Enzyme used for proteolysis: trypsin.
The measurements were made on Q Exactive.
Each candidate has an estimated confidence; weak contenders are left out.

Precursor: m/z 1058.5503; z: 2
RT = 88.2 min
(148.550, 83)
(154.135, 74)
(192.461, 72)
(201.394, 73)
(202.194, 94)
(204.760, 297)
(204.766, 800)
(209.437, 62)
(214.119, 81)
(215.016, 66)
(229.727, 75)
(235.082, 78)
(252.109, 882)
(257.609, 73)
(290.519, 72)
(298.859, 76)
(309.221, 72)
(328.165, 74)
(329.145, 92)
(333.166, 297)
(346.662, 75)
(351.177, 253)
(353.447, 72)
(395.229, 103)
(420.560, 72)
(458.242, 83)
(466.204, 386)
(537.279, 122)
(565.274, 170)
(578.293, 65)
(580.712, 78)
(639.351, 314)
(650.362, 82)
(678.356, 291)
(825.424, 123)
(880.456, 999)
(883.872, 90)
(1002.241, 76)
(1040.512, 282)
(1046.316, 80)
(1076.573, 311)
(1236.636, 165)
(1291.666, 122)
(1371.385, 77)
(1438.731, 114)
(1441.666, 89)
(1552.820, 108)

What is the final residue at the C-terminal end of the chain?
Lysine, i.e. K.

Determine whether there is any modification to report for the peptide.
No, nothing to report.

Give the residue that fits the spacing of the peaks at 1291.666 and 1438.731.
The gap equals 147.065 and corresponds to phenylalanine (F), which has a residue mass of 147.068.

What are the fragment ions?
395.229 = y3, 639.351 = y5, 880.456 = y8, 1076.573 = y10, 1291.666 = y13, 1438.731 = y14, 252.109 = b2, 351.177 = b3, 466.204 = b4, 565.274 = b5, 678.356 = b6, 825.424 = b7, 1040.512 = b10, 1236.636 = b12, 235.082 = b2-NH3, 333.166 = b3-H2O, 537.279 = a5, 650.362 = a6, 214.119 = int(NV), 329.145 = int(NVD)

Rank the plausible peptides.
1. HNVDVLFGGTPVPGSPFTFK (prob. 0.99)

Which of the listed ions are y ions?
y3, y5, y8, y10, y13 and y14.

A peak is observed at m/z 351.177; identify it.
m/z 351.177 represents b3, namely the first 3 residues (HNV), charge 1+.

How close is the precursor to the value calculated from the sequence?
The calculated m/z is 1058.5467, so the error is +3.4 ppm.

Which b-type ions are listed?
b2, b3, b4, b5, b6, b7, b10 and b12.